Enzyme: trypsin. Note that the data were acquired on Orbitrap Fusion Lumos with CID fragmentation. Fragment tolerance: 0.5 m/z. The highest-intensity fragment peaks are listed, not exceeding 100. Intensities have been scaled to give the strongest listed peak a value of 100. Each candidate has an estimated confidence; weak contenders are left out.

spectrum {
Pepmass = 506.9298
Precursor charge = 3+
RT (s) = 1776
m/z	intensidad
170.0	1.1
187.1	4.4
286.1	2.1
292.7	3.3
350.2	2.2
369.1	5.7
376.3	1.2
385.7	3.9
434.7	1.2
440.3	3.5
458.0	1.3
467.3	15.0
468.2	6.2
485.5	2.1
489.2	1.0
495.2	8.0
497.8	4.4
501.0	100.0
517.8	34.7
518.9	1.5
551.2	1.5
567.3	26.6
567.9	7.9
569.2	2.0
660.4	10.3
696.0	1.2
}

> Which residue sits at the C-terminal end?
K (lysine).

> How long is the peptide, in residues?
Its length is 12 residues.

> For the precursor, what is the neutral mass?
By the relation M = (m/z − 1.00728) × 3, M is 1517.768 Da.

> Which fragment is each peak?
* 292.7 = y3++ +AHK(+229.16)
* 350.2 = y4++ +D
* 385.7 = y5++ +A
* 517.8 = y7++ +TY
* 660.4 = y10++ +GEV
* 369.1 = b4-NH3
* 467.3 = y6++ or b5-H2O
* 567.3 = y8++ or y3-NH3
* 501.0 = precursor-H2O+++

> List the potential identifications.
QAGEVTYADAHK(+229.16), probability 99%

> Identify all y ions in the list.
y3, y4, y5, y7 and y10.

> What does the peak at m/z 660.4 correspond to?
The annotation at m/z 660.4 is y10++, which stands for the last 10 residues (GEVTYADAHK), charge 2+.

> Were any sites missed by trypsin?
No missed sites.

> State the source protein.
Serine/arginine-rich splicing factor 4 (SRSF4, Q08170), residues 126 to 137 (other genes whose proteins hold it: 1).